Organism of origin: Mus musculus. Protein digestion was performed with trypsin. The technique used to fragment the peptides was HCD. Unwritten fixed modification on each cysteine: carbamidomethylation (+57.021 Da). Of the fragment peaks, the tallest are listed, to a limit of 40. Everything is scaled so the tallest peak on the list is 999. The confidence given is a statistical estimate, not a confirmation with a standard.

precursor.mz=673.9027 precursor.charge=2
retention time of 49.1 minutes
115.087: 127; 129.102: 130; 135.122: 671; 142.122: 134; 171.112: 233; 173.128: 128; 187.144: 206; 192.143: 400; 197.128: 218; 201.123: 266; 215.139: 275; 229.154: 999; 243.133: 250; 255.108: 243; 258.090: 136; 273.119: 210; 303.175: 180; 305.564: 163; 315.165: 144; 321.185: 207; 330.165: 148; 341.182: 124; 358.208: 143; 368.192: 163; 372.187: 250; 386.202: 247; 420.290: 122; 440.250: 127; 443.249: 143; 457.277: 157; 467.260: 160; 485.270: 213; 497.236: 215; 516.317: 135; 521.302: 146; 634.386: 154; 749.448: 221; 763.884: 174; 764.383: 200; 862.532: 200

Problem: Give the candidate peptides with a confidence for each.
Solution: LGGSAVISLEGK[Label:13C(6)]PL [secure, 99%]

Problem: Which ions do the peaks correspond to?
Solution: 229.154 y2 | 386.202 b5 | 171.112 b2 | 749.448 y7 | 485.270 b6 | 273.119 int(GGSA) | 321.185 int(EGK[Label:13C(6)]) | 862.532 y8 | 303.175 int(EGK[Label:13C(6)]-H2O) | 368.192 b5-H2O | 467.260 b6-H2O | 457.277 a6 | 330.165 int(SLE) | 315.165 b4 | 358.208 a5 | 443.249 int(ISLE) | 420.290 y4